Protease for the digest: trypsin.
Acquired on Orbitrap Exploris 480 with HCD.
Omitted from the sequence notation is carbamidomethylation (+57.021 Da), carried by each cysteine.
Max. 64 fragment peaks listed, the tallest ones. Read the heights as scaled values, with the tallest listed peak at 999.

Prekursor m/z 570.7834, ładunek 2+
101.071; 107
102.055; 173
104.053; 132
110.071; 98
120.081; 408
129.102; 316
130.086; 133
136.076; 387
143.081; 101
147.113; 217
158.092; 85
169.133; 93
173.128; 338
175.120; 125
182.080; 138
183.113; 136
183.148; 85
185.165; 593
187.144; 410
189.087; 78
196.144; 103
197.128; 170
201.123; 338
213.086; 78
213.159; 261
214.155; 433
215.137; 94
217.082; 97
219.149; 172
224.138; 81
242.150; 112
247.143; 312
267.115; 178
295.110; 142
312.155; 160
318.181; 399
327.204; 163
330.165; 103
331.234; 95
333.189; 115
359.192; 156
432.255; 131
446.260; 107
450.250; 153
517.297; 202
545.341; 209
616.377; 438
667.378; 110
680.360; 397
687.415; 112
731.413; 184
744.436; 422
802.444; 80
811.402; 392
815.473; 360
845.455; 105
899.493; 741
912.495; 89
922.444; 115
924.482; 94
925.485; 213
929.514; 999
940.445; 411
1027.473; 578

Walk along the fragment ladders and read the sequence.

The precursor m/z of 570.7834 at charge 2+ translates to a neutral mass of 1139.552 Da.

y series, read from the C-terminus, beginning at water plus a proton (19.018):
y1 147.113: +128.095 = K
y3 331.234: +184.121 = a gap consistent with A + L/I
y4 446.260: +115.026 = D
y5 517.297: +71.037 = A
y6 680.360: +163.063 = Y
y7 811.402: +131.042 = M
y8 940.445: +129.043 = E
y9 1027.473: +87.028 = S
Whole peptide (MH+) minus the last y ion: 113.09 = L/I

b series from the N-terminal end, starting value H+ (1.007):
b2 201.123: +200.116 = a gap consistent with L/I + S, or T + V
b3 330.165: +129.042 = E

So far the sequence reads LSEMYAD{184.121}K, with masses in place of the unread parts. L is written for L/I.

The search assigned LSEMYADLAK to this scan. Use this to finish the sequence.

184.121 = LA (calculated 184.121)
The peptide's calculated mass is 1139.553 Da.

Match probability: 99%
Fragment ions: {"imm(E)": 102.055, "imm(M)": 104.053, "y1-H2O": 129.102, "y1-NH3": 130.086, "imm(Y)": 136.076, "y1": 147.113, "a2": 173.128, "b2-H2O": 183.113, "b2": 201.123, "b3-H2O": 312.155, "b3": 330.165, "y3": 331.234, "y4": 446.260, "y5": 517.297, "y6": 680.360, "y7": 811.402, "y8": 940.445, "y9": 1027.473}
Likely interfering peptide: VINAQALVTGR (2+), giving y1 175.120, b2 213.159, b3 327.204, y3 333.189, y4 432.255, y5 545.341, y6 616.377, y7 744.436, y8 815.473, y9 929.514